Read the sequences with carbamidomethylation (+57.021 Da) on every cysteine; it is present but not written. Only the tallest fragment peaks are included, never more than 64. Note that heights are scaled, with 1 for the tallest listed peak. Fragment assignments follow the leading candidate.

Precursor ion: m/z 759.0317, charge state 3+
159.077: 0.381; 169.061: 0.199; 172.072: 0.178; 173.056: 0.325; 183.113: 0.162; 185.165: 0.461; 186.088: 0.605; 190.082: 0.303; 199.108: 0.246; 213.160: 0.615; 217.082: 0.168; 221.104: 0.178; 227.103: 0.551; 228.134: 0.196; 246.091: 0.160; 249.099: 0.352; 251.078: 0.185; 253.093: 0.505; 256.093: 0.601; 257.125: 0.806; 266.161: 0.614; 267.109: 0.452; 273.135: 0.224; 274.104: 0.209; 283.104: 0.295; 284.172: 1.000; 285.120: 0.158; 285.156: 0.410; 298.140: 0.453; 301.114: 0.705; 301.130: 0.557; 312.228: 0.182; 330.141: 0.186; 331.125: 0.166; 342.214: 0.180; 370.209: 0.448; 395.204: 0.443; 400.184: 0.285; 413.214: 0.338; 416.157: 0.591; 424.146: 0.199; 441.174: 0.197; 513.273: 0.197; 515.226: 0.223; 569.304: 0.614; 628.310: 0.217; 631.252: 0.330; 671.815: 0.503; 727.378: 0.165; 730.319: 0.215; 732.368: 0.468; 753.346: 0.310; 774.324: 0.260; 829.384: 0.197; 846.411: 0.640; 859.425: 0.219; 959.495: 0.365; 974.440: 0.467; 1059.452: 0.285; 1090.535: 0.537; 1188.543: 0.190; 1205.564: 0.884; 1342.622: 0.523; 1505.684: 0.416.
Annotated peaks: 159.08 b2; 173.06 internal DG; 185.17 internal VL-28; 186.09 internal GQ; 213.16 internal VL; 217.08 internal TD; 228.13 internal QV; 249.10 internal EH-18; 253.09 internal HD; 256.09 b3-18; 266.16 y2-18; 267.11 internal EH; 273.14 internal YH-28; 274.10 b3; 284.17 y2; 285.16 y5^2; 301.11 internal DGQ; 301.13 internal YH; 312.23 internal VLV; 331.13 b4; 395.20 y3-18; 400.18 internal DGQV; 413.21 y3; 416.16 internal YHD; 441.17 b5-18; 515.23 internal VYHD; 569.30 y5; 671.82 y11^2; 732.37 y6; 753.35 y12^2; 829.38 y7-17; 846.41 y7; 859.43 y14^2; 959.50 y8; 1090.54 y9; 1188.54 y10-17; 1205.56 y10; 1342.62 y11; 1505.68 y12
Top hit: GTDGQVLVYHDMLNYGVEHK (99%)
Modified residues: none
Calculated mass: 2274.0739 Da
Precursor mass error: -0.3 ppm
Matched intensity: 70%
Bond coverage: 14 of 19
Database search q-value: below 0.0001
Protein match: 3-methyl-2-oxobutanoate hydroxymethyltransferase (panB, Q931E6)
Residues: 205-224
Residues the ladder does not order: G1-T2, Q5-V6, L7-V8, G16-V17, H19-K20

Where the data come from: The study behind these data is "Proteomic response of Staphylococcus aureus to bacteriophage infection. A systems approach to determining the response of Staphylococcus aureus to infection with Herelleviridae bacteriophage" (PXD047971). The sample material stems from Staphylococcus aureus. Conditions of this sample: strain: SA191REV (sequence type 239); material: cells; medium: LB. For digestion, trypsin was used. Data acquired on Q Exactive HF.